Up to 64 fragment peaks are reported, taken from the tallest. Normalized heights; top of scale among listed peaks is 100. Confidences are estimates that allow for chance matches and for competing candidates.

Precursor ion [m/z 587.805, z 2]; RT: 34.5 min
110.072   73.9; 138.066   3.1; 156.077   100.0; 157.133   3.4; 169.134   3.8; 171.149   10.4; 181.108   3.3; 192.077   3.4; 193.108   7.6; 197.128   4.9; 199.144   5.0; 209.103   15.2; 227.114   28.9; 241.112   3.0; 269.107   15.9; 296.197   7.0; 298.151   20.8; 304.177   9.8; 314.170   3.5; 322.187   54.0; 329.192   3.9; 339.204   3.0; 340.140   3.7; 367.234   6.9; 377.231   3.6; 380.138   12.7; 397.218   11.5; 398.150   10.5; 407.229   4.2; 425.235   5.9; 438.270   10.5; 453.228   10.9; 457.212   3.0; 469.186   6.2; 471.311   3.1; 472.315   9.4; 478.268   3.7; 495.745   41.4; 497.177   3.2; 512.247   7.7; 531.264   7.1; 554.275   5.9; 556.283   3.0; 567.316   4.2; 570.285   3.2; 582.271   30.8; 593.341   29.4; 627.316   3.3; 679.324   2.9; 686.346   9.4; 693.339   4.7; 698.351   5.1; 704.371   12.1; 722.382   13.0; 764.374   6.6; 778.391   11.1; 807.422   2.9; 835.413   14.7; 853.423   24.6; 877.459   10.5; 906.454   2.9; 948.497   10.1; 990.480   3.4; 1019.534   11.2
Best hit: LAHMEPVVAAH
P(correct): 99%
Mods: none
Monoisotopic mass: 1173.5965 Da
Bond coverage: 10 of 10
From protein: Haloacid dehalogenase-like hydrolase domain-containing protein 3 (HDHD3, Q9BSH5)
Location: 179-189
Order not shown by the fragments: none
Peaks accounted for: 110.072 [immonium H]; 138.066 [y1-H2O]; 156.077 [y1]; 157.133 [a2]; 169.134 [PV-CO internal]; 171.149 [VV-CO internal]; 197.128 [PV internal]; 199.144 [VV internal]; 209.103 [y2-H2O]; 227.114 [y2]; 241.112 [HM-CO internal]; 269.107 [HM internal]; 296.197 [PVV internal]; 298.151 [y3]; 304.177 [b3-H2O]; 322.187 [b3]; 367.234 [PVVA internal]; 380.138 [HME-H2O internal]; 397.218 [y4]; 398.150 [HME internal]; 425.235 [a4]; 438.270 [PVVAA internal]; 453.228 [b4]; 457.212 [MEPV internal]; 469.186 [AHME internal]; 495.745 [y9²⁺]; 531.264 [y10²⁺]; 554.275 [a5]; 582.271 [b5]; 593.341 [y6]; 679.324 [b6]; 704.371 [y7-H2O]; 722.382 [y7]; 778.391 [b7]; 835.413 [y8-H2O]; 853.423 [y8]; 877.459 [b8]; 948.497 [b9]; 990.480 [y9]; 1019.534 [b10]

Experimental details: The sample was obtained from Homo sapiens. Fragment ions were generated by HCD.